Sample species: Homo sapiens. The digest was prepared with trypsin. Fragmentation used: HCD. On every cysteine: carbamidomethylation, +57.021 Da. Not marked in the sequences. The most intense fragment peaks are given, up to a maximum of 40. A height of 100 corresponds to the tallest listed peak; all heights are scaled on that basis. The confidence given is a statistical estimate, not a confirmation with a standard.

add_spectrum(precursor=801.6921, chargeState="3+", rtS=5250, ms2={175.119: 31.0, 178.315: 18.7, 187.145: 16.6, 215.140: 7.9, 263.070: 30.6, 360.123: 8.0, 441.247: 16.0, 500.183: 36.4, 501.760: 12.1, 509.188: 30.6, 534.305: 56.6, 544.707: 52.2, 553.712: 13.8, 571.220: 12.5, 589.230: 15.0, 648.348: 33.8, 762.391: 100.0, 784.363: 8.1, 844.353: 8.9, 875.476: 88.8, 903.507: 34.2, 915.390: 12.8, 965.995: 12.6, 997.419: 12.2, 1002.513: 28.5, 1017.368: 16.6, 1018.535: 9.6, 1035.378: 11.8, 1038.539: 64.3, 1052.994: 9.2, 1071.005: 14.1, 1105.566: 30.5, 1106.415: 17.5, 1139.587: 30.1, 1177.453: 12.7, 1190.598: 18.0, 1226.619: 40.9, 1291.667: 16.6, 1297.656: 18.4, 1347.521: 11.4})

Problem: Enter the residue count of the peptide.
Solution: Residue count: 21.

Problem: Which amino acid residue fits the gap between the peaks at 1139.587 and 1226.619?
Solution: Observed difference: 87.032. Matching residue: serine (S). Residue mass: 87.032.

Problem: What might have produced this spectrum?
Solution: M[Oxidation]DPPCTN[Deamidated]TTAASTYLNNPYVR
Reliability: 90%

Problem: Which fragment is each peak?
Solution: 175.119 y1, 534.305 y4, 648.348 y5, 762.391 y6, 875.476 y7, 1038.539 y8, 1139.587 y9, 1226.619 y10, 1297.656 y11, 1071.005 y19^2, 263.070 b2, 360.123 b3, 1035.378 b9, 1106.415 b10, 1177.453 b11, 1017.368 b9-18, 1347.521 b13-18, 571.220 int PPCTN[Deamidated]

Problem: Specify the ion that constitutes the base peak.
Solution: m/z 762.391 is y6: the last 6 residues (NNPYVR), charge 1+.

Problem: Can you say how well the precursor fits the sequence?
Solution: The deviation from the calculated m/z of 801.6912 is +1.1 ppm.

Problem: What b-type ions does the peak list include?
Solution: b2, b3, b9, b10 and b11.